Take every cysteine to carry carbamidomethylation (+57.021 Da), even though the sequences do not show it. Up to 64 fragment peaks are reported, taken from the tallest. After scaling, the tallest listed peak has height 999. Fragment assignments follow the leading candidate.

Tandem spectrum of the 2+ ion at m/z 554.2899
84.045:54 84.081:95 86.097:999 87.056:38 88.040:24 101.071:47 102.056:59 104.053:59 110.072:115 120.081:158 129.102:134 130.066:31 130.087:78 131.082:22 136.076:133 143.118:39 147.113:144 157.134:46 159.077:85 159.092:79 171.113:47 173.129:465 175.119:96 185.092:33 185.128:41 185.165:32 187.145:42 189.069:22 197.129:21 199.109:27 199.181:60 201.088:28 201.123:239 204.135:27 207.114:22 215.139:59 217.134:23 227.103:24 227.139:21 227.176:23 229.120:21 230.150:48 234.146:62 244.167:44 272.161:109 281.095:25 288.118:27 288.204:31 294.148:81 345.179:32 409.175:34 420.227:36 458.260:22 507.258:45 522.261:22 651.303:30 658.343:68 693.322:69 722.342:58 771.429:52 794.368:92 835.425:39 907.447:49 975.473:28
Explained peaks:
- y1 +K, 147.113
- y2 +S, 234.146
- y3 +W, 420.227
- y4 +S, 507.258
- y6 +GE, 693.322
- y7 +T, 794.368
- y8 +L, 907.447
- b2 +SL, 201.123
- y1-H2O, 129.102
- y1-NH3, 130.087
- a2, 173.129
- internal-TG-CO, 131.082
- internal-TG, 159.077
- internal-LT-CO, 187.145
- internal-LT-H2O, 197.129
- internal-LL-CO, 199.181
- internal-LT, 215.139
- internal-LL, 227.176
- internal-LTG, 272.161
- internal-TGE, 288.118
- imm E-H2O, 84.045
- imm K-NH3, 84.081
- imm L/I, 86.097
- imm E, 102.056
- imm W, 159.092
Peptide matches:
* SLLTGESWSK (99%)
Elemental formula: C49H78N12O17; Monoisotopic mass: 1106.5608 Da; Matched intensity: 64%; Cleavages seen: 7 of 9; Protein: Uracil-DNA glycosylase (ung-1, Q9U221); Protein's organism: Caenorhabditis elegans; Order not shown by the fragments: S1-L2, G5-E6

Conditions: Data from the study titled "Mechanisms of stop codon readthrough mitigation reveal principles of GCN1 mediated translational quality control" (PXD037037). The study's record names Caenorhabditis elegans and Homo sapiens. Digest: trypsin. Peptides were fragmented with HCD and the spectra were recorded on Q Exactive HF.